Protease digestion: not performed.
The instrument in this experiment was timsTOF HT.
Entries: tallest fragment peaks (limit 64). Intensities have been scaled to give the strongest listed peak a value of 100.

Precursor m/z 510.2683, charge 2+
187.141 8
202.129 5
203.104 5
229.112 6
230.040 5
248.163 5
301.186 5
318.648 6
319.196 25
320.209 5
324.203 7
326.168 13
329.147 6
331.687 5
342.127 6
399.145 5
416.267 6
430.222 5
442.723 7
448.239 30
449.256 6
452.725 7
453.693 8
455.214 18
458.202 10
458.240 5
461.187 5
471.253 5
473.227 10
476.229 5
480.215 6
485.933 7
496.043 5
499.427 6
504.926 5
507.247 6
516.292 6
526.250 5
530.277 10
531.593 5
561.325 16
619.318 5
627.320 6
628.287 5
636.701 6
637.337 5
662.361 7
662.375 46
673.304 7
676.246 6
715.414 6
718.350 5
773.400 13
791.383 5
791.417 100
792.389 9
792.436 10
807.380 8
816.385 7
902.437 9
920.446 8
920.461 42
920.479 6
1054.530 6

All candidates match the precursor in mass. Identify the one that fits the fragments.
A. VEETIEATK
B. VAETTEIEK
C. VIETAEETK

Answer A: VEETIEATK. The matched b and y ions number 8 for A, 2 for B and 3 for C.

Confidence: very high, 99%
Fragment matches:
y(2): 248.163
y(3): 319.196
y(4): 448.239
y(5): 561.325
y(6): 662.375
y(6)(2+): 331.687
y(7): 791.417
y(8): 920.461
y(3)-H2O: 301.186
y(4)-H2O: 430.222
y(7)-H2O: 773.400
y(8)-H2O: 902.437
internal-EETI: 473.227